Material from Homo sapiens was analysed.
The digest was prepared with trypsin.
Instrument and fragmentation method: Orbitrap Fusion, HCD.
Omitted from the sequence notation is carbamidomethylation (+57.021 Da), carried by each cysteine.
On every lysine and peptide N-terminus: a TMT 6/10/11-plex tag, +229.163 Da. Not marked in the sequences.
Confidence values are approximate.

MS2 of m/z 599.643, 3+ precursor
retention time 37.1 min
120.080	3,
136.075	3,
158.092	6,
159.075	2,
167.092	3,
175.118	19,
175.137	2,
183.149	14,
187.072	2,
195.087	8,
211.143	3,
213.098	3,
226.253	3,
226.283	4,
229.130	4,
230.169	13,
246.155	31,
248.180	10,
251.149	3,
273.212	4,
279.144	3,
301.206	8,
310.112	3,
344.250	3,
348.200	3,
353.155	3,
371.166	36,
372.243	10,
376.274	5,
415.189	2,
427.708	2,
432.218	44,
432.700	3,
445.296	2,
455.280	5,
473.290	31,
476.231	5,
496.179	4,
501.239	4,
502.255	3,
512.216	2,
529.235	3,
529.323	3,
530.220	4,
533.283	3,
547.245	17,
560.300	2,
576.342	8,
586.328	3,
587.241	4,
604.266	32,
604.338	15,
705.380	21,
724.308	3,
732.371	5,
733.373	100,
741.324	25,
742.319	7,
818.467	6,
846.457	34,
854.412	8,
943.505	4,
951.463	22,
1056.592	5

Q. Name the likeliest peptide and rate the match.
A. AATMEIPIHGN(+0.98)GEAR
Chance of being right: 99%

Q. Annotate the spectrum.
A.
  175.118 y1
  246.155 y2
  432.218 y4
  547.245 y5
  604.266 y6
  741.324 y7
  371.166 y7 2+
  854.412 y8
  427.708 y8 2+
  951.463 y9
  476.231 y9 2+
  301.206 b1
  372.243 b2
  473.290 b3
  733.373 b5
  846.457 b6
  943.505 b7
  1056.592 b8
  158.092 y1-NH3
  229.130 y2-NH3
  415.189 y4-NH3
  529.235 y5-H2O
  530.220 y5-NH3
  587.241 y6-NH3
  455.280 b3-H2O
  273.212 a1
  344.250 a2
  445.296 a3
  705.380 a5
  818.467 a6
  159.075 internal-GE-CO
  167.092 internal-HG-CO
  183.149 internal-IP-CO
  187.072 internal-GE
  195.087 internal-HG
  211.143 internal-IP
  251.149 internal-IH
  310.112 internal-HGN(+0.98)
  348.200 internal-PIH
  230.169 cleaved tag

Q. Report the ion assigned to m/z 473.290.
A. At m/z 473.290: b3, corresponding to the first 3 residues (AAT), charge 1+.